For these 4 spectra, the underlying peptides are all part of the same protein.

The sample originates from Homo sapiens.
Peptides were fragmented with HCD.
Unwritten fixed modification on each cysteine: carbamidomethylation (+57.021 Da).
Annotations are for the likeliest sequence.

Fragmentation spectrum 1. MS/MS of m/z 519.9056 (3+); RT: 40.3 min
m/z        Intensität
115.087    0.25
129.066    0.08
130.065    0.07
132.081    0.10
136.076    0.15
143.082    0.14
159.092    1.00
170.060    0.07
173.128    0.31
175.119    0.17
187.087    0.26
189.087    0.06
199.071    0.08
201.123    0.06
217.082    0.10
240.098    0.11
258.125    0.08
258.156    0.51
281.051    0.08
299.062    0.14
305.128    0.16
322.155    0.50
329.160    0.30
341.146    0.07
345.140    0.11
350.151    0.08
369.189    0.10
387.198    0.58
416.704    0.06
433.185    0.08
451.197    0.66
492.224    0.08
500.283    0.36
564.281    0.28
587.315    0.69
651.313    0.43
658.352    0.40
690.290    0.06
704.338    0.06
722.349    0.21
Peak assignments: 175.119 y1, 322.155 y2, 451.197 y3, 564.281 y4, 651.313 y5, 722.349 y6, 143.082 b2, 329.160 b3, 492.224 b4, 258.156 y2-CH4SO, 305.128 y2-NH3, 387.198 y3-CH4SO, 433.185 y3-H2O, 500.283 y4-CH4SO, 587.315 y5-CH4SO, 658.352 y6-CH4SO, 704.338 y6-H2O, 416.704 y7-H2O 2+, 690.290 b6-H2O, 115.087 a2, 173.128 int(SI-CO), 189.087 int(SE-CO), 199.071 int(SE-H2O), 201.123 int(SI), 217.082 int(SE), 258.125 int(AW), 345.140 int(SEQ), 350.151 int(WY), 136.076 Imm-Y, 159.092 Imm-W
Likeliest peptide: AAWYSEQASIEM[+15.9949]R (99%)

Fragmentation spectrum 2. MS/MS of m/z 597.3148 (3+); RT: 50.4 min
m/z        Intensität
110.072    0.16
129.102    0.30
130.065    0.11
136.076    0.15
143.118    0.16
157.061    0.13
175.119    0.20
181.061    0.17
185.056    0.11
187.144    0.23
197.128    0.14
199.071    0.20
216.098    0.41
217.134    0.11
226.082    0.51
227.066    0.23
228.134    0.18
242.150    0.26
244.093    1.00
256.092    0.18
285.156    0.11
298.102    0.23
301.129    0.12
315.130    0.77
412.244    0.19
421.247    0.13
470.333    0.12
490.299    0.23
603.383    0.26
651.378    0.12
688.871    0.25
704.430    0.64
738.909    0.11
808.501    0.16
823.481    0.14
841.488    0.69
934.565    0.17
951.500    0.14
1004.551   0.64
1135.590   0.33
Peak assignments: 175.119 y1, 490.299 y4, 603.383 y5, 704.430 y6, 841.488 y7, 421.247 y7 2+, 1004.551 y8, 1135.590 y9, 688.871 y12 2+, 244.093 b2, 315.130 b3, 823.481 y7-H2O, 412.244 y7-H2O 2+, 226.082 b2-H2O, 227.066 b2-NH3, 298.102 b3-NH3, 216.098 a2, 228.134 int(AVG), 242.150 int(GAL), 301.129 int(YH), 110.072 Imm-H, 136.076 Imm-Y
Likeliest peptide: NEAVGALMYHTITLTR (99%)

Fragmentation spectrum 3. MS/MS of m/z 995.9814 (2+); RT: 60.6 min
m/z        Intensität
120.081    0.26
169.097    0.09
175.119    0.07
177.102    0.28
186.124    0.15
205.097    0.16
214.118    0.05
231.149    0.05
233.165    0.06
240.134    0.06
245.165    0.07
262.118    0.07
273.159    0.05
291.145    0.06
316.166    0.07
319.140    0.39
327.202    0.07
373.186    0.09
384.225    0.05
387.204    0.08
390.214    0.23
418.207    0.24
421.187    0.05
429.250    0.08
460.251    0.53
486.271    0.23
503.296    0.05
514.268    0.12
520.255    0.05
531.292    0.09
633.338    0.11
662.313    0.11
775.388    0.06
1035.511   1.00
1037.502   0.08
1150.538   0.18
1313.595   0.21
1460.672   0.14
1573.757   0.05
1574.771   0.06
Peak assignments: 175.119 y1, 460.251 y4, 662.313 y6, 775.388 y7, 1035.511 y9, 1150.538 y10, 1313.595 y11, 1460.672 y12, 1573.757 y13, 205.097 b2, 319.140 b3, 418.207 b4, 531.292 b5, 514.268 b5-NH3, 177.102 a2, 291.145 a3, 390.214 a4, 503.296 a5, 186.124 int(NV-CO), 214.118 int(NV), 262.118 int(FN), 327.202 int(NVL), 120.081 Imm-F, 1574.771 y13 13C
Likeliest peptide: GFNVLFYDPYLSDGVER (99%)

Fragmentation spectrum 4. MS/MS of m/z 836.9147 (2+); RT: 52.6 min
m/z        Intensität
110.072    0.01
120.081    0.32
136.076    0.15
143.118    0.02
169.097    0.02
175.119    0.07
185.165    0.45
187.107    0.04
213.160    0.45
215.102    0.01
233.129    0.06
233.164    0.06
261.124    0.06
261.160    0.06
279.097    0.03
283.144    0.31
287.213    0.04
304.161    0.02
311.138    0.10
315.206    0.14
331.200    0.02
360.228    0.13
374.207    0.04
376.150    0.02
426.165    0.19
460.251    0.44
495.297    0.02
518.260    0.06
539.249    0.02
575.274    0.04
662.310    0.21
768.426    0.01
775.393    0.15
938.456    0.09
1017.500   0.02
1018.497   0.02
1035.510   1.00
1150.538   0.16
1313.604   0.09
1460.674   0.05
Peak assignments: 175.119 y1, 304.161 y2, 460.251 y4, 575.274 y5, 662.310 y6, 775.393 y7, 938.456 y8, 1035.510 y9, 518.260 y9 2+, 1150.538 y10, 1313.604 y11, 1460.674 y12, 213.160 b2, 360.228 b3, 1017.500 y9-H2O, 185.165 a2, 233.129 int(PY-CO), 233.164 int(LF-CO), 261.124 int(PY), 261.160 int(LF), 279.097 int(YD), 283.144 int(FY-CO), 311.138 int(FY), 374.207 int(PYL), 376.150 int(YDP), 426.165 int(FYD), 539.249 int(LFYD), 120.081 Imm-F, 136.076 Imm-Y, 1018.497 y9-H2O 13C
Likeliest peptide: VLFYDPYLSDGVER (99%)

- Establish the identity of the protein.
  C-terminal-binding protein 1 (CTBP1, Q13363).

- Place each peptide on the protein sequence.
  NEAVGALMYHTITLTR (68-83), GFNVLFYDPYLSDGVER (197-213), VLFYDPYLSDGVER (200-213), AAWYSEQASIEMR (316-328).

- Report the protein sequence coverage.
  The peptides include 46 of the 440 residues of the protein (10%).